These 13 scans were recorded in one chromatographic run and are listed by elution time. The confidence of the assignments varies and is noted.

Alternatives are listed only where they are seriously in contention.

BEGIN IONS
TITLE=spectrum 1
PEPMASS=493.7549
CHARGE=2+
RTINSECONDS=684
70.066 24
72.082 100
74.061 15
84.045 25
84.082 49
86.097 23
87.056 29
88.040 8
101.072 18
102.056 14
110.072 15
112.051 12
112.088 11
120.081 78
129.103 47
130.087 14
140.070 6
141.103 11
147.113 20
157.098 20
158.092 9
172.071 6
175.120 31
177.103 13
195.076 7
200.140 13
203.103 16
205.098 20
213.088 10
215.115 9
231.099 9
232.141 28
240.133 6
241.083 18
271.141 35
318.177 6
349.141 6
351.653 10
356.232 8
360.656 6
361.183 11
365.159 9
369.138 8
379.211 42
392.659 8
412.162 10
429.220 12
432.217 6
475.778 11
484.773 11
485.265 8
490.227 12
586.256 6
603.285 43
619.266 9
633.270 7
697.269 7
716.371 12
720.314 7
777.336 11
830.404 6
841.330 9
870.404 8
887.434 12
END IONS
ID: VGNLGNNGNK, probability 0.99
Assignments: 147.113 is y1 | 318.177 is y3 | 432.217 is y4 | 603.285 is y6 | 716.371 is y7 | 830.404 is y8 | 887.434 is y9 | 157.098 is b2 | 271.141 is b3 | 130.087 is y1-NH3 | 586.256 is y6-NH3 | 870.404 is y9-NH3 | 129.103 is a2 | 72.082 is immonium V | 84.082 is immonium K-NH3 | 86.097 is immonium L/I | 87.056 is immonium N

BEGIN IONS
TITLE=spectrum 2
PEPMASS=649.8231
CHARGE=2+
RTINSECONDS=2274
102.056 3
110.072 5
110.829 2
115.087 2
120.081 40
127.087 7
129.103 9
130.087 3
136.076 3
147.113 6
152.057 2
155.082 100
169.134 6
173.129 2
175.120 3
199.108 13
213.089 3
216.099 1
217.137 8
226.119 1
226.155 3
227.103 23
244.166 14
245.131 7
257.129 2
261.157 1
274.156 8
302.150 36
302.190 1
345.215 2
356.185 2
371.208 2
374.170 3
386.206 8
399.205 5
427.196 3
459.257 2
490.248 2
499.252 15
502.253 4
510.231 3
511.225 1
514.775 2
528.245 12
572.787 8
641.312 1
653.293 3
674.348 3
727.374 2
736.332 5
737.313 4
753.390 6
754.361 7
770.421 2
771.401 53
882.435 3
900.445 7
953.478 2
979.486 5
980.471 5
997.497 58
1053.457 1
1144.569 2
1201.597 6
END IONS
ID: PGFPEPTNNTPK, probability 0.99
Assignments: 147.113 is y1 | 244.166 is y2 | 345.215 is y3 | 459.257 is y4 | 674.348 is y6 | 771.401 is y7 | 386.206 is y7^2 | 900.445 is y8 | 997.497 is y9 | 499.252 is y9^2 | 1144.569 is y10 | 572.787 is y10^2 | 1201.597 is y11 | 155.082 is b2 | 302.150 is b3 | 399.205 is b4 | 528.245 is b5 | 129.103 is y1-H2O | 130.087 is y1-NH3 | 226.155 is y2-H2O | 753.390 is y7-H2O | 882.435 is y8-H2O | 979.486 is y9-H2O | 980.471 is y9-NH3 | 490.248 is y9-H2O^2 | 510.231 is b5-H2O | 127.087 is a2 | 274.156 is a3 | 371.208 is a4 | 641.312 is precursor-NH3^2 | 199.108 is PT internal | 216.099 is TN internal | 227.103 is PE internal | 245.131 is FP internal | 374.170 is FPE internal | 427.196 is PTNN internal | 653.293 is PEPTNN internal | 102.056 is immonium E | 120.081 is immonium F

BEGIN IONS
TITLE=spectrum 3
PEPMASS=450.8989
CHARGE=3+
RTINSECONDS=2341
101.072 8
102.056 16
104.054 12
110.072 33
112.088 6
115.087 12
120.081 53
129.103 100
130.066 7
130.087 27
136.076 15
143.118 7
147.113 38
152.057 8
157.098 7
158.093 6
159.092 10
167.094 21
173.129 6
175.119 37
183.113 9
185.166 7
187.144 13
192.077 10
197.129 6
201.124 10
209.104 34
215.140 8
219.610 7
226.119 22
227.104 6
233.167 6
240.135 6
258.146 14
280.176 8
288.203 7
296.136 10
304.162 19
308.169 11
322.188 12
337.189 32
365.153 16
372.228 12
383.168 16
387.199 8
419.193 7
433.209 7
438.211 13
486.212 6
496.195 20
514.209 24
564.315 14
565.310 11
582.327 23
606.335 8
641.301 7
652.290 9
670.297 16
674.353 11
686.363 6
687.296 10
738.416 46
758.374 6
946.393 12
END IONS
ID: AHSSMVGVNLPQ(-nh3)K, probability 0.40; or AHSSMVGVN(-nh3)LPQK, probability 0.35; or something else, probability 0.25
Assignments (top candidate): 147.113 is y1 | 258.146 is y2 | 582.327 is y5 | 738.416 is y7 | 209.104 is b2 | 296.136 is b3 | 383.168 is b4 | 514.209 is b5 | 670.297 is b7 | 129.103 is y1-H2O | 130.087 is y1-NH3 | 240.135 is y2-H2O | 337.189 is y3-H2O | 496.195 is b5-H2O | 652.290 is b7-H2O | 486.212 is a5 | 104.054 is immonium M | 110.072 is immonium H

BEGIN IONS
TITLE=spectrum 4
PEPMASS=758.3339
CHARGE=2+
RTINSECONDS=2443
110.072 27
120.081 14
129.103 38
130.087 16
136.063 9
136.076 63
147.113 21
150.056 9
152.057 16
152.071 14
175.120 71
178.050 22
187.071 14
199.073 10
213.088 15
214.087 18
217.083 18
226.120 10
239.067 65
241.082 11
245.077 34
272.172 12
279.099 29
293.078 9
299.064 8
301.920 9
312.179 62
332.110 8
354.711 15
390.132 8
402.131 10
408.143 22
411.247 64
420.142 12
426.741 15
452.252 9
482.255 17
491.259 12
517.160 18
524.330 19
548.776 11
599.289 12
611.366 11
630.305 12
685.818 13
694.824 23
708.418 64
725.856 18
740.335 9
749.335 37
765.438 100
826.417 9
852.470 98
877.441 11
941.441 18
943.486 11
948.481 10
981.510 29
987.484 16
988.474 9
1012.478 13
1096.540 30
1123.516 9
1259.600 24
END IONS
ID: ADTDTADQVM(ox)ASFK, probability 0.90
Assignments: 147.113 is y1 | 452.252 is y4 | 599.289 is y5 | 826.417 is y7 | 941.441 is y8 | 1012.478 is y9 | 187.071 is b2 | 129.103 is y1-H2O | 130.087 is y1-NH3 | 877.441 is y8-CH4SO | 948.481 is y9-CH4SO | 749.335 is precursor-H2O^2 | 120.081 is immonium F

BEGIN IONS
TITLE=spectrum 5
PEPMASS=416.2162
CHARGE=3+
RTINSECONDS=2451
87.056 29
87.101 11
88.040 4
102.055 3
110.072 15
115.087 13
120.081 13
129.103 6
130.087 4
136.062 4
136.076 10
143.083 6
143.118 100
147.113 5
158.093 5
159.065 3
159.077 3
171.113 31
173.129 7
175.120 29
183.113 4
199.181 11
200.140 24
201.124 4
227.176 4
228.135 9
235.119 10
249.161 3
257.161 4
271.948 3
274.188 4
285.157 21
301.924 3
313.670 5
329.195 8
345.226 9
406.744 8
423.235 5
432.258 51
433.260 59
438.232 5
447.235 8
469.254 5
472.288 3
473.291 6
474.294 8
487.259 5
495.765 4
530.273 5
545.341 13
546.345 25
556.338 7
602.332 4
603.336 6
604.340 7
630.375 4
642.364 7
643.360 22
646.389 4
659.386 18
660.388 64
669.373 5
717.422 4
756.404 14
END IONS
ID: AANPHSFVFTR, probability 0.95
Assignments: 175.120 is y1 | 423.235 is y3 | 669.373 is y5 | 756.404 is y6 | 447.235 is y7^2 | 495.765 is y8^2 | 143.083 is b2 | 158.093 is y1-NH3 | 438.232 is y7-H2O^2 | 115.087 is a2 | 87.056 is immonium N | 110.072 is immonium H | 120.081 is immonium F

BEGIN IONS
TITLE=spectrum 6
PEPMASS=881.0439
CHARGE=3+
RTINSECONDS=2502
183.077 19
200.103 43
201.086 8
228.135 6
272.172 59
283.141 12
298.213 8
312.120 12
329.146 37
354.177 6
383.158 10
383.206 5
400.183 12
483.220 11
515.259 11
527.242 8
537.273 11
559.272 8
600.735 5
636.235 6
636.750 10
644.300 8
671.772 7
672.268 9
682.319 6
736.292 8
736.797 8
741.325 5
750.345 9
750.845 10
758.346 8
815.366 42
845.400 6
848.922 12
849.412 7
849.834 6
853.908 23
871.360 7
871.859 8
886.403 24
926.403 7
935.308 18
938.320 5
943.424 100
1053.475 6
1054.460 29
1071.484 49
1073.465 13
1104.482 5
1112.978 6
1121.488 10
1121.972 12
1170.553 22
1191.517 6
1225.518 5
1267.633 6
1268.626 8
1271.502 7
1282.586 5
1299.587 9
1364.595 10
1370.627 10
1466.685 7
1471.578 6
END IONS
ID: AQEAPGQAEPPAAAEVQGAGNENEPR, carrying an iron(III) ion in place of three protons (+52.911 Da) at an undetermined site, probability 0.90
Assignments: 272.172 is y2 | 515.259 is y4 | 644.300 is y5 | 758.346 is y6 | 815.366 is y7 | 886.403 is y8 | 943.424 is y9 | 1071.484 is y10 | 1170.553 is y11 | 1299.587 is y12 | 1370.627 is y13 | 853.908 is y17^2 | 200.103 is b2 | 329.146 is b3 | 400.183 is b4 | 682.319 is b7 | 935.308 is b9 | 1471.578 is b15 | 383.206 is y3-H2O | 741.325 is y6-NH3 | 926.403 is y9-NH3 | 1053.475 is y10-H2O | 1054.460 is y10-NH3 | 527.242 is y10-H2O^2 | 845.400 is y17-NH3^2 | 183.077 is b2-NH3 | 312.120 is b3-NH3 | 383.158 is b4-NH3 | 201.086 is EA internal | 228.135 is VQ internal | 283.141 is PGQ internal | 354.177 is APGQ internal

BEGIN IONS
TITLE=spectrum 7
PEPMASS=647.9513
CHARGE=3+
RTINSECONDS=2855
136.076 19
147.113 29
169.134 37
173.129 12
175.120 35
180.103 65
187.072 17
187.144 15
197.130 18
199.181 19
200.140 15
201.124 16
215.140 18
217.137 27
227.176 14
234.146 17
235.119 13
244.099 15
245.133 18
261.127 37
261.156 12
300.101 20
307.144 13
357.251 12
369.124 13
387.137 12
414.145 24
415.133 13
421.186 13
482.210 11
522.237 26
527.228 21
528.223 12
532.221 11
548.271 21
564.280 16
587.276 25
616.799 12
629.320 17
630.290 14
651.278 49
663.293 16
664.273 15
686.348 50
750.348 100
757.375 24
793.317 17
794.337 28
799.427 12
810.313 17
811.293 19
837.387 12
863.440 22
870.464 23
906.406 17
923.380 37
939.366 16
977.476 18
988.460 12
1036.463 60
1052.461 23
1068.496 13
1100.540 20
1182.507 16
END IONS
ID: unknown

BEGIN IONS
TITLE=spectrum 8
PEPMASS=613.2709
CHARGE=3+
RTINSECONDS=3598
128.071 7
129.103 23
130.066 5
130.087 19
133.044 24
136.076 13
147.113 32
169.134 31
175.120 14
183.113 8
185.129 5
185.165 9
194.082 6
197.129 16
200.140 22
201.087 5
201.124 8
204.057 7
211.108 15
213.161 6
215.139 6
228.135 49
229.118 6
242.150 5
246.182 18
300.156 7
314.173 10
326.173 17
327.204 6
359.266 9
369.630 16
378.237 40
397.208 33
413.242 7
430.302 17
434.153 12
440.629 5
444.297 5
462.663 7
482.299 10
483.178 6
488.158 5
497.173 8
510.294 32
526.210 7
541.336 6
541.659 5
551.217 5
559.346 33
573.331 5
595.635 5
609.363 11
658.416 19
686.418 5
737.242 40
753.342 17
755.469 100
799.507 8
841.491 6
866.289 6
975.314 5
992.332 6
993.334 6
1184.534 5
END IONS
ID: VQVQDNEGC(cam)PVEALVK with an iron(III) ion in place of three protons (+52.911 Da) (unlocalised), probability 0.90
Assignments: 147.113 is y1 | 246.182 is y2 | 359.266 is y3 | 430.302 is y4 | 559.346 is y5 | 658.416 is y6 | 755.469 is y7 | 378.237 is y7^2 | 228.135 is b2 | 327.204 is b3 | 737.242 is b6 | 866.289 is b7 | 129.103 is y1-H2O | 130.087 is y1-NH3 | 541.336 is y5-H2O | 211.108 is b2-NH3 | 200.140 is a2 | 169.134 is PV-CO internal | 185.129 is AL internal | 185.165 is LV-CO internal | 197.129 is PV internal | 201.087 is EA internal | 201.124 is VE-CO internal | 213.161 is LV internal | 229.118 is VE internal | 300.156 is VEA internal | 314.173 is EAL internal | 326.173 is PVE internal | 397.208 is PVEA internal | 413.242 is VEAL internal | 510.294 is PVEAL internal | 609.363 is PVEALV internal | 133.044 is immonium C(cam)

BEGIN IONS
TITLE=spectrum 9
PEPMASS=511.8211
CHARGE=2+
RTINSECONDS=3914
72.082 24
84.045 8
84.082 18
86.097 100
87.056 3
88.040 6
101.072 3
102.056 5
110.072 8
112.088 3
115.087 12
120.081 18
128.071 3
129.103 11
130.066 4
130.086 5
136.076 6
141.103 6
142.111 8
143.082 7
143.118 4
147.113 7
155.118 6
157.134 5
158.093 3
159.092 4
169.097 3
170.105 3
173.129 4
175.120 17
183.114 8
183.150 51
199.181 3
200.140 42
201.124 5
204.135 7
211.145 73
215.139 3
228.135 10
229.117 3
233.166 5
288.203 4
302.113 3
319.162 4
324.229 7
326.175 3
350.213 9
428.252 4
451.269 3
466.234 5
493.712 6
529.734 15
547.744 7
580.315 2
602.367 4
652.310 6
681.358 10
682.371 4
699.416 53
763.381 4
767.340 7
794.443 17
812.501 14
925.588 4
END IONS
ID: PLLPSQLVR, probability 0.85; or PLLVPKAER, probability 0.10
Assignments (top candidate): 175.120 is y1 | 602.367 is y5 | 699.416 is y6 | 350.213 is y6^2 | 812.501 is y7 | 925.588 is y8 | 211.145 is b2 | 324.229 is b3 | 158.093 is y1-NH3 | 183.150 is a2 | 428.252 is SQLV internal | 72.082 is immonium V | 84.045 is immonium Q-NH3 | 86.097 is immonium L/I | 101.072 is immonium Q | 112.088 is immonium R-NH3

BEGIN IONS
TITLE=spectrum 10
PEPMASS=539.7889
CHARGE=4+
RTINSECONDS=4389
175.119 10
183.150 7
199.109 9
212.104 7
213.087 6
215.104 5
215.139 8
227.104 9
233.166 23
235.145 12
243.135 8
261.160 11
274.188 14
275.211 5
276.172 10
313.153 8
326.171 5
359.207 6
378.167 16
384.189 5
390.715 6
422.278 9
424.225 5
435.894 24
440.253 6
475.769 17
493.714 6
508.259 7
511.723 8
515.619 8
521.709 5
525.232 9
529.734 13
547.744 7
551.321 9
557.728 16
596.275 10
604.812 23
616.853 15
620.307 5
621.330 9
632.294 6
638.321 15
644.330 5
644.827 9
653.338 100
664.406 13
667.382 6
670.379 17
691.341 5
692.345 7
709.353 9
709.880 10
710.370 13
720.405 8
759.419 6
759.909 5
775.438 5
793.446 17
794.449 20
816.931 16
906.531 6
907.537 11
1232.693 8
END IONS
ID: FIYVDVLPEEAVGHARPSR selected as M+1, probability 0.99
Assignments: 175.119 is y1 | 359.207 is y3 | 390.715 is y7^2 | 440.253 is y8^2 | 475.769 is y9^2 | 604.812 is y11^2 | 653.338 is y12^2 | 435.894 is y12^3 | 709.880 is y13^2 | 759.419 is y14^2 | 816.931 is y15^2 | 261.160 is b2 | 424.225 is b3 | 638.321 is b5 | 644.330 is y12-H2O^2 | 644.827 is y12-NH3^2 | 620.307 is b5-H2O | 233.166 is a2 | 199.109 is PE-CO internal | 215.104 is VD internal | 227.104 is PE internal | 378.167 is YVD internal

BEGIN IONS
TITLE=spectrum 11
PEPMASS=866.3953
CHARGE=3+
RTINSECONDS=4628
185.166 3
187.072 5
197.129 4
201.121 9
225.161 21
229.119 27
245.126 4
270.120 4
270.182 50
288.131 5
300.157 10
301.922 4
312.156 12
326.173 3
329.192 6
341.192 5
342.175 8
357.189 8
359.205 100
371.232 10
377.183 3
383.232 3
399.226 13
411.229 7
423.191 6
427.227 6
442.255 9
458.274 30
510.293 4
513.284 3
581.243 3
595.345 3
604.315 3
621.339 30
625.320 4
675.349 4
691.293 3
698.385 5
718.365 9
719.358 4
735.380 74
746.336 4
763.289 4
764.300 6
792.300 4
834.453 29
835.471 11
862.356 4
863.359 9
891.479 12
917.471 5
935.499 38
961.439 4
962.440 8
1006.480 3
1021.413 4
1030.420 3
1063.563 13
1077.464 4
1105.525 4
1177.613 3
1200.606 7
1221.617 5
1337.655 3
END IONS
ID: GLVEPVDVVDNADGTQTVNYVPSR, carrying an iron(III) ion in place of three protons (+52.911 Da) at an undetermined site, probability 0.90
Assignments: 359.205 is y3 | 458.274 is y4 | 621.339 is y5 | 735.380 is y6 | 834.453 is y7 | 935.499 is y8 | 1063.563 is y9 | 1221.617 is y11 | 270.182 is b3 | 399.226 is b4 | 595.345 is b6 | 763.289 is b7 | 862.356 is b8 | 245.126 is y2-NH3 | 341.192 is y3-H2O | 342.175 is y3-NH3 | 604.315 is y5-NH3 | 718.365 is y6-NH3 | 371.232 is a4 | 187.072 is AD internal | 197.129 is PV internal | 229.119 is VE internal | 326.173 is VEP internal | 377.183 is VNY internal

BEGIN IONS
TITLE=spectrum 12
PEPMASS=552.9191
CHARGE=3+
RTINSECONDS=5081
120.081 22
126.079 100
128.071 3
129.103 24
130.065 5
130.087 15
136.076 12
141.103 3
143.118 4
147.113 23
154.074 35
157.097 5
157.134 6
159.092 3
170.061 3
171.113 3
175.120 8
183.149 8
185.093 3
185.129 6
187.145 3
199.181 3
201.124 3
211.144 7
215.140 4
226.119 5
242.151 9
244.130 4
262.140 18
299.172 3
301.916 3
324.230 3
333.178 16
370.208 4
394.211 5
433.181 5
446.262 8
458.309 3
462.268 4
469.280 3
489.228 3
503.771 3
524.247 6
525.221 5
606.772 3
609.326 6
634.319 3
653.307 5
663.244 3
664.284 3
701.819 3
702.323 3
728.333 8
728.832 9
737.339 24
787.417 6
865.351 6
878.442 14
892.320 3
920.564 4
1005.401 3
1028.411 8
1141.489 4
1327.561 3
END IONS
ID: GSVAEAEDC(cam)YNTALR selected as M+1, probability 0.50; or SLEHPSGPSDTATDDK, probability 0.10; or something else, probability 0.40
Assignments (top candidate): 175.120 is y1 | 1141.489 is y9 | 606.772 is y10^2 | 244.130 is b3 | 226.119 is b3-H2O | 136.076 is immonium Y

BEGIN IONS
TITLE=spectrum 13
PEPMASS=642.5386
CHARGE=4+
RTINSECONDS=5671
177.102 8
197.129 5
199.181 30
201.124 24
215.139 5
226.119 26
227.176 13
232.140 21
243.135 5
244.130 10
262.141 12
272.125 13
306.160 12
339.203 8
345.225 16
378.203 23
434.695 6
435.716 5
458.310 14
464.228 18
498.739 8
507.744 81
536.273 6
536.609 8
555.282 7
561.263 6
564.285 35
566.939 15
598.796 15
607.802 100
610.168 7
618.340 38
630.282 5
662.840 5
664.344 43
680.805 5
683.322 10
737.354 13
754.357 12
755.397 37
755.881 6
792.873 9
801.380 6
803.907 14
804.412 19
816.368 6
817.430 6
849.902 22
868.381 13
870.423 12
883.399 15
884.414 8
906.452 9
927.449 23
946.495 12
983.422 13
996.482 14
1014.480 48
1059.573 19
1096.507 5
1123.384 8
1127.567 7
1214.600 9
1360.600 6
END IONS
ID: DGVADVSIEDSVISLSGDHC(cam)IIGR and an iron(III) ion in place of three protons (+52.911 Da), position not fixed by the fragments, probability 0.90
Assignments: 232.140 is y2 | 345.225 is y3 | 458.310 is y4 | 618.340 is y5 | 755.397 is y6 | 378.203 is y6^2 | 870.423 is y7 | 435.716 is y7^2 | 927.449 is y8 | 464.228 is y8^2 | 1014.480 is y9 | 507.744 is y9^2 | 1127.567 is y10 | 564.285 is y10^2 | 1214.600 is y11 | 607.802 is y11^2 | 664.344 is y12^2 | 272.125 is b3 | 610.168 is b6 | 498.739 is y9-H2O^2 | 555.282 is y10-H2O^2 | 598.796 is y11-H2O^2 | 1123.384 is b11-H2O | 244.130 is a3 | 199.181 is II-CO internal | 201.124 is SI internal | 215.139 is IE-CO internal | 227.176 is II internal | 243.135 is IE internal

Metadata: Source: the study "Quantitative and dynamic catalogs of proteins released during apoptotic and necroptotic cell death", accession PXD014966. Species sampled: Homo sapiens. Urea denaturation and sonication, DTT reduction, iodoacetamide alkylation, LysC/trypsin overnight digestion, C18 StageTip cleanup; label-free LC-MS/MS on Orbitrap instruments. Digested with trypsin. Ion dissociation was performed by HCD.